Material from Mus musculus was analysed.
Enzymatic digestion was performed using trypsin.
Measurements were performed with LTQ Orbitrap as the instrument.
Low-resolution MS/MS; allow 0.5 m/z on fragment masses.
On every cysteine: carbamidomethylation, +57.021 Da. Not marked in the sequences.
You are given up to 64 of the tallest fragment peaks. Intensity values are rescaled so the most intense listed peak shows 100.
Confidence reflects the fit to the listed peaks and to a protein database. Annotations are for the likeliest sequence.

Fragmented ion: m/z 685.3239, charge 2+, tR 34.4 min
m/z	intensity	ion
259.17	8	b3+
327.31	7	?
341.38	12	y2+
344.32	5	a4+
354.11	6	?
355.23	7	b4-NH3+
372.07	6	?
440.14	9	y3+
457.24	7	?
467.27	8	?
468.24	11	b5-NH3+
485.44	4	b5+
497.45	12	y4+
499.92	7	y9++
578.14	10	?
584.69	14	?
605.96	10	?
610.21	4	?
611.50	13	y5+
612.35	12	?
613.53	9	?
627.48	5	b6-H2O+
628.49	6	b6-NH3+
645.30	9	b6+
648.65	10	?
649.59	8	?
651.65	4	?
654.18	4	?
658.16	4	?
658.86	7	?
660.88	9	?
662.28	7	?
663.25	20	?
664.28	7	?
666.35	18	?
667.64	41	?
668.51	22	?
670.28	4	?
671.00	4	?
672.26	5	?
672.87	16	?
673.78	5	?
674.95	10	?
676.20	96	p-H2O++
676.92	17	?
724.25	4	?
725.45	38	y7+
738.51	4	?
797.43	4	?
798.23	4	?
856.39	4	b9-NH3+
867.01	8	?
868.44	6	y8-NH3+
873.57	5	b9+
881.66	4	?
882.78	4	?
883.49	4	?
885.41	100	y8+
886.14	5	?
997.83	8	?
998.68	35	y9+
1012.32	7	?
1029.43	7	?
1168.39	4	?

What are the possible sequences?
SNGLICGGNGVCR(+6.02) (prob. 0.99)

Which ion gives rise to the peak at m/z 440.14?
For m/z 440.14, the assignment is y3+: the last 3 residues (VCR), charge 1+.